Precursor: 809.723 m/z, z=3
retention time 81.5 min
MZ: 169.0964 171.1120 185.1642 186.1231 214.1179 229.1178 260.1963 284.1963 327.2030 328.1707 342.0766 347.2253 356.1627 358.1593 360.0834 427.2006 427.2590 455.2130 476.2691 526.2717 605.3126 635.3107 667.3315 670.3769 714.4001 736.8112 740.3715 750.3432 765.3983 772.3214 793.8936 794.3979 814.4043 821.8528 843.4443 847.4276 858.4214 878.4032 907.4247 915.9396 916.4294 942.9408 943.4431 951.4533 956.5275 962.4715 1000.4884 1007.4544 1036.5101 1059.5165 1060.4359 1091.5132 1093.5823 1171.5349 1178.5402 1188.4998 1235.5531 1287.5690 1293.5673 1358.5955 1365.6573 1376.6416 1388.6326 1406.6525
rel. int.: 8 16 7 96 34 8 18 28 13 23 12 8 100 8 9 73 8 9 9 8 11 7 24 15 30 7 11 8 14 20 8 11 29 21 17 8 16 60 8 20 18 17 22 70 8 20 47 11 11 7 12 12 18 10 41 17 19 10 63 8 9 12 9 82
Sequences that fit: {"(pyro)-QMIAVADENQNHHLEPEEVLK": "99%"}
Theoretical neutral mass: 2426.1536 Da
Cleavages seen: 11 of 20
Protein match: 45 kDa calcium-binding protein (SDF4, Q9BRK5)
Species: Homo sapiens
Observed mass: 2426.147 Da
Stretches of unproven order: Q1-I3, N9-H12, P16-V19, L20-K21
Peaks accounted for:
260.1963: y2
284.1963: int(IAV)
328.1707: a3
356.1627: b3
358.1593: int(EEV)
427.2006: b4
455.2130: int(PEEV)
526.2717: b5
714.4001: y6
793.8936: y13++
794.3979: y13++ 13C
843.4443: y7
858.4214: y14++
907.4247: y15-NH3++
915.9396: y15++
942.9408: y16-NH3++
943.4431: y16-NH3++ 13C
951.4533: y16++
956.5275: y8
1036.5101: y18++
1093.5823: y9
Further peaks fit a co-eluting peptide: NVLDSEDEIEELSK (2+), giving b2 214.1179, b3 327.2030, y3 347.2253, y4 476.2691, y5 605.3126, y8 962.4715, y9 1091.5132, y10 1178.5402, y11 1293.5673, y12 1406.6525

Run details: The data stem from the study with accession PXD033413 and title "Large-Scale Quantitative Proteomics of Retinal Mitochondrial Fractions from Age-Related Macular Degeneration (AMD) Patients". The analysed material came from Homo sapiens. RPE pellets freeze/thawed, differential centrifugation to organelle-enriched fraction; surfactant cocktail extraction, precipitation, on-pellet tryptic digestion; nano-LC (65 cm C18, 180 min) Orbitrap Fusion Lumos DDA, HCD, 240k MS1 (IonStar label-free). Recorded for this sample: material: retinal pigment epithelium, organelle-enriched fraction; clinical group: early AMD (Minnesota Grading System stage 2). The digest was prepared with trypsin. Instrument used: Orbitrap Fusion Lumos.